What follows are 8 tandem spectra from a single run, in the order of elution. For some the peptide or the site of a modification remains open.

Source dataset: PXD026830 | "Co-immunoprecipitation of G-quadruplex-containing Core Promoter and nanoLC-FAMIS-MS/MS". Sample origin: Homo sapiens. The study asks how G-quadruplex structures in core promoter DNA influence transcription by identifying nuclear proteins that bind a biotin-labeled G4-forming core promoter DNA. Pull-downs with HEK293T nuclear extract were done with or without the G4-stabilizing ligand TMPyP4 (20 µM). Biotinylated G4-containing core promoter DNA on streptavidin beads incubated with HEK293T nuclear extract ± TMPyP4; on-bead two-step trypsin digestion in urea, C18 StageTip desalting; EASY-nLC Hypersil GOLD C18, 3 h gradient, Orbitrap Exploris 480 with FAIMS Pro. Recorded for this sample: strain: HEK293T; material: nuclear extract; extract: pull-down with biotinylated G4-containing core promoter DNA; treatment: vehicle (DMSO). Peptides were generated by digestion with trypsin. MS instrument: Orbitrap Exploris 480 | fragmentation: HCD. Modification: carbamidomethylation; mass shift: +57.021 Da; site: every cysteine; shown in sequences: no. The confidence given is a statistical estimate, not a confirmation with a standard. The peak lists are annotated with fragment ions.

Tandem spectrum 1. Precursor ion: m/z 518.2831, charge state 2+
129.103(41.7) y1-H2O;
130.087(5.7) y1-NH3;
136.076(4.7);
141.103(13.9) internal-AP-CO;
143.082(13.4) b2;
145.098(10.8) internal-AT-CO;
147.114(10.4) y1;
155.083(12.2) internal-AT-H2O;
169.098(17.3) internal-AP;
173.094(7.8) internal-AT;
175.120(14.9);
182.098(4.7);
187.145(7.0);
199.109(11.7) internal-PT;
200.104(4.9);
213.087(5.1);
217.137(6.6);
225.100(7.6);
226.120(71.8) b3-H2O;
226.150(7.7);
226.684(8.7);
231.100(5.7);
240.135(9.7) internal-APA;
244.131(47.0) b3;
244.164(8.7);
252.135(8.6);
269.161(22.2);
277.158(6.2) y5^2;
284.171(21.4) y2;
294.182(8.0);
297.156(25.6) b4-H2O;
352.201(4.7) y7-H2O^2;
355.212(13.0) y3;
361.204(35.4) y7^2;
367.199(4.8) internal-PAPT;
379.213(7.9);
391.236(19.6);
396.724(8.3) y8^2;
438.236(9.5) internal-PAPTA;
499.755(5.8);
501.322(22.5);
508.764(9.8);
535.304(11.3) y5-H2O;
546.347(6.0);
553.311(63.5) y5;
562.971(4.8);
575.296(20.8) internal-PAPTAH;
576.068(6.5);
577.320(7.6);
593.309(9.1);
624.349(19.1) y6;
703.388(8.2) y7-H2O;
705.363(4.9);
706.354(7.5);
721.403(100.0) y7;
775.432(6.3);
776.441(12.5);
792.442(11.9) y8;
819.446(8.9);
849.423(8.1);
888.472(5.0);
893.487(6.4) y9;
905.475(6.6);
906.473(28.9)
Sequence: AATAPAPTAHK (prob. 99%)
Formula: C45H74N14O14
Theoretical neutral mass: 1034.5509 Da
Protein: Histone H1.10 (H1-10, Q92522)
Precursor neutral mass: 1034.552 Da

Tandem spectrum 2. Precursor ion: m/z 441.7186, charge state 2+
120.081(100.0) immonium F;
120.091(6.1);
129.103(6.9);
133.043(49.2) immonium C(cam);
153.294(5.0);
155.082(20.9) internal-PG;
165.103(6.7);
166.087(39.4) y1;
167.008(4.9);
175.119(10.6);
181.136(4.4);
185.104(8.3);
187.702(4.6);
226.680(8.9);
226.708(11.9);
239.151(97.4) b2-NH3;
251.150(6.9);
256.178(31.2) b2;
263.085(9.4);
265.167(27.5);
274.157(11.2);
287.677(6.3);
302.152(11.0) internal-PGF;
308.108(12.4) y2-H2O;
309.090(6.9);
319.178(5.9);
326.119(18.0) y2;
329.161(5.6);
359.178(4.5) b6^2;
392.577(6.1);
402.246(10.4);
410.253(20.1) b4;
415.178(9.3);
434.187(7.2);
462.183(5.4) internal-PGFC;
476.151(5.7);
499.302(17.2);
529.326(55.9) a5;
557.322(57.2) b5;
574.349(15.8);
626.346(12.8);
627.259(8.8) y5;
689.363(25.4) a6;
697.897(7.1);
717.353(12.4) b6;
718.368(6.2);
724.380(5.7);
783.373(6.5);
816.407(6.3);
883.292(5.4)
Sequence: VRPGFCF (prob. 95%)
Formula: C41H59N11O9S
Theoretical neutral mass: 881.4218 Da
Protein: ATP-dependent RNA helicase A (DHX9, Q08211)
Precursor neutral mass: 881.423 Da

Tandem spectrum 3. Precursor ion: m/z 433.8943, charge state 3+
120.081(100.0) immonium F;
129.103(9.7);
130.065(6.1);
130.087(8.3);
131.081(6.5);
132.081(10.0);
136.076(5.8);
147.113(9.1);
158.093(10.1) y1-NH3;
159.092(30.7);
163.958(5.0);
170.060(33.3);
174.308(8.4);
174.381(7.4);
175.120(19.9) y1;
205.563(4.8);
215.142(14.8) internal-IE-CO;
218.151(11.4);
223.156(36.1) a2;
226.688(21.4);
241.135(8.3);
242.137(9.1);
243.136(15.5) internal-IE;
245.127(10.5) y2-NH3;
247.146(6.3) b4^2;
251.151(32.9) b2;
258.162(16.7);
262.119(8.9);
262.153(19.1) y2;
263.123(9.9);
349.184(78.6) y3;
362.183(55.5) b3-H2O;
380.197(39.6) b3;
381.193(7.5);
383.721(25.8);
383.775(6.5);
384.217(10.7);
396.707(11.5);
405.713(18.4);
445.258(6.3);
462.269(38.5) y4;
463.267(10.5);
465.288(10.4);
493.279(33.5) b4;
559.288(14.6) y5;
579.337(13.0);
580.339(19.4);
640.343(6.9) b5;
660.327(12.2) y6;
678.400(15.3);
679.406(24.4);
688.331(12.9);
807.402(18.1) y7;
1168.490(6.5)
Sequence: HIEIFTD[Dehydrated]LSSR (prob. 85%); HIEIFT[Dehydrated]DLSSR (prob. 5%)
The fragments leave the site open.
Formula: C58H90N16O18
Theoretical neutral mass: 1298.6619 Da
Protein: X-ray repair cross-complementing protein 5 (XRCC5, P13010)
Precursor neutral mass: 1298.661 Da

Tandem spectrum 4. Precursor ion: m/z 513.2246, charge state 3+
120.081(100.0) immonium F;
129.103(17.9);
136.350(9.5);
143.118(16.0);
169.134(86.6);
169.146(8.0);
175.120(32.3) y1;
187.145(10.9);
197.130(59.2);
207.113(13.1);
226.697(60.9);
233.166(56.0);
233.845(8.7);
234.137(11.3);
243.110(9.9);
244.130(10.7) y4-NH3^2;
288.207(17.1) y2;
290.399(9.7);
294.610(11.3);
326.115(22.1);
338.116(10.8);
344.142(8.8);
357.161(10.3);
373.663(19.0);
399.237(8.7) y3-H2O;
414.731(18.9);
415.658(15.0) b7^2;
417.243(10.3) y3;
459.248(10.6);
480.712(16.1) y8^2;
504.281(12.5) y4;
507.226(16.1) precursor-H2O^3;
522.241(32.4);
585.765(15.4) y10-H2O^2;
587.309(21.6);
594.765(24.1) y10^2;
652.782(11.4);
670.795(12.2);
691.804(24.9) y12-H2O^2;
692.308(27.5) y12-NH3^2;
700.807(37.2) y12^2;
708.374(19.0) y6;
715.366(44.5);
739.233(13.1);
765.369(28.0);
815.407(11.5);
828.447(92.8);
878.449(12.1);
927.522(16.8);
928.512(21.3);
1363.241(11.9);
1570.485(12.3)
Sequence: HPDVEVDGFSELR with a calcium ion in place of two protons (+37.947 Da) (unlocalised) (prob. 90%)
Protein: Poly [ADP-ribose] polymerase 1 (PARP1, P09874)
Precursor neutral mass: 1536.652 Da

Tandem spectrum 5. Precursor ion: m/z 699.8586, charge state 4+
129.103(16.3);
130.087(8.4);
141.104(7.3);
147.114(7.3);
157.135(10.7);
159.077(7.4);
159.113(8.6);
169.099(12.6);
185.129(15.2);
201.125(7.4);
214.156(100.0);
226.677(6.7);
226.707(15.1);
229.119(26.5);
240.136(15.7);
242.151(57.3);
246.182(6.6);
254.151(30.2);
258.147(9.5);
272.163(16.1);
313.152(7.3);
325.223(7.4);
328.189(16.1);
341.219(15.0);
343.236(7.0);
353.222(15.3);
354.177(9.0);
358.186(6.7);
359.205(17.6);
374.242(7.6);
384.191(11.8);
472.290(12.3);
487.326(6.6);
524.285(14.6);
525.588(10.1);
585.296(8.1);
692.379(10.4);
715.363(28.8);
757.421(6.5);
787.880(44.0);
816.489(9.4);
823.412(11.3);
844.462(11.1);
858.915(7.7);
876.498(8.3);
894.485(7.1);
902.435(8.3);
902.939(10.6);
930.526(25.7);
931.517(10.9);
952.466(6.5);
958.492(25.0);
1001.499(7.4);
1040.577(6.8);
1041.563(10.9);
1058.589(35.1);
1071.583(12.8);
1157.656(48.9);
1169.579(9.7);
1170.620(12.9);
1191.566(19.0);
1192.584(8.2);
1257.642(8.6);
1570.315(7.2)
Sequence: no confident match
Precursor neutral mass: 2795.405 Da

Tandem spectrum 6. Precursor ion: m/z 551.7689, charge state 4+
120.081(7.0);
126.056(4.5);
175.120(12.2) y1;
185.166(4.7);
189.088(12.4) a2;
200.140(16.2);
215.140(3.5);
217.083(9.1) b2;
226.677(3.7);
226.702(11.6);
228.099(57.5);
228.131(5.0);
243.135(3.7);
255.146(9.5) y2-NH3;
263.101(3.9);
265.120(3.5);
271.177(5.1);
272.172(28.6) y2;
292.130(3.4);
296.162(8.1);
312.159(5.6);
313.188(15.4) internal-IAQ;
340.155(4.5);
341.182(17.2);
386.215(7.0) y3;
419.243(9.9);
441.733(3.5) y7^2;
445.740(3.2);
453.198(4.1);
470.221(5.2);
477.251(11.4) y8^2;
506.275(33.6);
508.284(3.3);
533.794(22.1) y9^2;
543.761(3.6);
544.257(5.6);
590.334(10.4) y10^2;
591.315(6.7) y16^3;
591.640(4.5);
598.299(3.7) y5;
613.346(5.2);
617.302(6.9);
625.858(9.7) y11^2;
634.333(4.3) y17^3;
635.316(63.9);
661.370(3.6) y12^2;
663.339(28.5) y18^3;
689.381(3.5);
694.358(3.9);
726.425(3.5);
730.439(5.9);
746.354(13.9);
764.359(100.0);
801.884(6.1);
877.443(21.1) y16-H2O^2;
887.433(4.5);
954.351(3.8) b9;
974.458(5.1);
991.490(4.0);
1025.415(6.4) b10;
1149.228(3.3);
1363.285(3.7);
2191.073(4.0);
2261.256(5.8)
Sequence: SESEVEEAAAIIAQRPDNPR with a sodium ion in place of a proton (+21.982 Da) (unlocalised) (prob. 90%)
Protein: Drebrin (DBN1, Q16643)
Precursor neutral mass: 2203.046 Da

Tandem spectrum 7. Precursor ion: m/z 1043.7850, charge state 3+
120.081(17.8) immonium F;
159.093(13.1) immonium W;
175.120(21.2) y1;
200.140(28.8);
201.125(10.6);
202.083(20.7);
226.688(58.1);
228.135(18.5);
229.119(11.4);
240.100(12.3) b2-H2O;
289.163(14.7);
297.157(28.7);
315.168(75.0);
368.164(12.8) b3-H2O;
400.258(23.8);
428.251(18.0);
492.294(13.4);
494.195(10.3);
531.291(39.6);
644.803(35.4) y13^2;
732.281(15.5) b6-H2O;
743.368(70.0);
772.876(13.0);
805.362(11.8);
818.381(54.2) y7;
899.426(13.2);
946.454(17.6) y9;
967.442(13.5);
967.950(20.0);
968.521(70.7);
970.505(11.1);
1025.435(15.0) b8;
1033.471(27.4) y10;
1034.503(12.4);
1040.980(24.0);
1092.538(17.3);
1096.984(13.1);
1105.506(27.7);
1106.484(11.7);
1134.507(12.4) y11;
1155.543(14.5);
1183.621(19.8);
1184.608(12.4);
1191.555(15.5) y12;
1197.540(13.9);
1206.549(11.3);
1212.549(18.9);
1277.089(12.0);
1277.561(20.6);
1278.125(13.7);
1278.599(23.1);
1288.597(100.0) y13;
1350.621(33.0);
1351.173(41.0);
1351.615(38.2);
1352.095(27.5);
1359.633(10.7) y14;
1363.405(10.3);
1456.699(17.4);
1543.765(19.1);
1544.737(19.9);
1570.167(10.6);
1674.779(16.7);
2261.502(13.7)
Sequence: EQQCGFFQWVDENTAPGTSGAPSWTGDR via the M+1 peak (prob. 80%); EQQCGFFQWVDEN[Deamidated]TAPGTSGAPSWTGDR (prob. 5%)
Deamidation and a 13C precursor both add about 1 Da.
Protein: DNA topoisomerase 3-alpha (TOP3A, Q13472)
Precursor neutral mass: 3128.333 Da (M+1 peak)

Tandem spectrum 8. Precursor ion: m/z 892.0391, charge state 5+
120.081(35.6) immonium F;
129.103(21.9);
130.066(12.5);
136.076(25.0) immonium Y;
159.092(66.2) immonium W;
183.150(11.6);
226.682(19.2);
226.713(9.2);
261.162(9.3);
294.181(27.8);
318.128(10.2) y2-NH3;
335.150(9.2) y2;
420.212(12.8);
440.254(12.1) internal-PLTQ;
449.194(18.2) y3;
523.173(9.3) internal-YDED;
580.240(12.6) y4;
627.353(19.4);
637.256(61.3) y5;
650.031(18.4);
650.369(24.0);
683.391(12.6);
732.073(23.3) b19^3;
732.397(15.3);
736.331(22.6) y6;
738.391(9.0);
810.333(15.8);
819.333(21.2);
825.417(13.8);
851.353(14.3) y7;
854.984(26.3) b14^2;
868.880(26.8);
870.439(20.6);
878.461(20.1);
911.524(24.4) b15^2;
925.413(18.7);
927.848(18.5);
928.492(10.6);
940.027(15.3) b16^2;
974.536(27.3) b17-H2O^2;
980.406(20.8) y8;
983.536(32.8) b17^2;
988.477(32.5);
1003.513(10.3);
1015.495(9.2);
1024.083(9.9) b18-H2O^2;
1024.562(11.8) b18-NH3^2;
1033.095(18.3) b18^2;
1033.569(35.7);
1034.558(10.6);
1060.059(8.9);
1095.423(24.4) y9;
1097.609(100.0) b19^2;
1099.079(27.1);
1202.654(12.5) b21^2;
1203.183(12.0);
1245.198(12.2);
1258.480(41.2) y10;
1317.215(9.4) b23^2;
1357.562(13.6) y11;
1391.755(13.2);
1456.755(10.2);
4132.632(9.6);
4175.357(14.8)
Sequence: KTQLEHILLRPDTYIGSVEPLTQFMWVYDEDVGMNCR via the M+2 peak (prob. 98%)
Formula: C198H305N51O60S3
Theoretical neutral mass: 4453.1545 Da
Protein: DNA topoisomerase 2-beta (TOP2B, Q02880)
Precursor neutral mass: 4455.159 Da (M+2 peak)